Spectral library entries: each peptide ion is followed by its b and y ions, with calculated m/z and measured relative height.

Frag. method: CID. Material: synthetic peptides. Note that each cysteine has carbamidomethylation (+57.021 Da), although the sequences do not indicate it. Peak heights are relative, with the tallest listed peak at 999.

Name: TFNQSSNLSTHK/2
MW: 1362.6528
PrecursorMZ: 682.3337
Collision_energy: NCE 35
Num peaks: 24
249.12 100 b2
284.17 80 y2
363.17 60 b3
385.22 90 y3
472.25 270 y4
491.22 80 b4
501.25 50 y9^2+
558.28 999 y10^2+
578.26 60 b5
585.34 210 y5
609.28 20 b11^2+
631.81 230 y11^2+
665.29 719 b6
699.38 220 y6
779.33 30 b7
786.41 410 y7
873.44 819 y8
892.42 130 b8
979.45 20 b9
1001.50 170 y9
1080.50 30 b10
1115.54 410 y10
1217.55 150 b11
1262.61 20 y11

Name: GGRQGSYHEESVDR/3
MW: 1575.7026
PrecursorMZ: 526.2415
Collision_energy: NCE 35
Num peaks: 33
175.12 200 y1
228.62 20 b5^2+
238.63 20 y4^2+
271.15 10 b3
272.14 30 b6^2+
290.15 50 y2
353.67 10 b7^2+
367.67 20 y6^2+
389.21 70 y3
399.21 130 b4
422.20 549 b8^2+
436.20 549 y7^2+
456.23 80 b5
476.25 440 y4
486.72 609 b9^2+
517.73 220 y8^2+
543.26 230 b6
551.24 480 b10^2+
561.25 30 y9^2+
589.76 50 y10^2+
594.76 200 b11^2+
605.29 619 y5
644.29 90 b12^2+
653.79 40 y11^2+
701.80 470 b13^2+
706.33 989 b7
731.84 50 y12^2+
734.33 999 y6
760.35 20 y13^2+
843.39 110 b8
871.39 140 y7
972.43 10 b9
1034.45 10 y8

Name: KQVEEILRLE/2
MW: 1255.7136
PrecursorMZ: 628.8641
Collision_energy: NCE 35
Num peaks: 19
257.16 50 b2
261.14 40 y2
356.23 60 b3
417.25 240 y3
485.27 60 b4
498.80 410 b8^2+
530.33 290 y4
555.34 659 b9^2+
564.82 80 y9^2+
614.31 60 b5
643.41 270 y5
727.40 90 b6
772.46 390 y6
840.48 110 b7
901.50 619 y7
996.58 40 b8
1000.57 999 y8
1109.67 20 b9
1128.63 629 y9